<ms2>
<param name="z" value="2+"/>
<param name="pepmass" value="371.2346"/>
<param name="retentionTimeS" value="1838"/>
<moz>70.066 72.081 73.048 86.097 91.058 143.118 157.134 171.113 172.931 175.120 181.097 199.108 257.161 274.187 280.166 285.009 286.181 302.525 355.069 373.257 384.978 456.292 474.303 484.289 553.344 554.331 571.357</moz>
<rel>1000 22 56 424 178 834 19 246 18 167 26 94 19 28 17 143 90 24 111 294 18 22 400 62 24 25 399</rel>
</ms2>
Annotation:
ion	m/z
y1	175.12
y2	274.19
y3	373.26
y4	474.30
y5	571.36
y5++	286.18
b2	171.11
y2-NH3	257.16
y4-H2O	456.29
y5-H2O	553.34
y5-NH3	554.33
a2	143.12
internal PT-H2O	181.10
internal PT	199.11
imm P	70.07
imm V	72.08
imm L/I	86.10
Candidates, best first:
* GLPTVVR | 99%
Formula: C33H60N10O9; Calculated monoisotopic mass: 740.4545 Da; Mass error: +0.2 ppm; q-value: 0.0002; Observed mass: 740.455 Da

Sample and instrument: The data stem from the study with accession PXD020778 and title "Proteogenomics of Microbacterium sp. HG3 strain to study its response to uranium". organism=Microbacterium sp. Sample conditions: strain: HG3. Protein cleavage by trypsin. Data were collected on Q Exactive HF.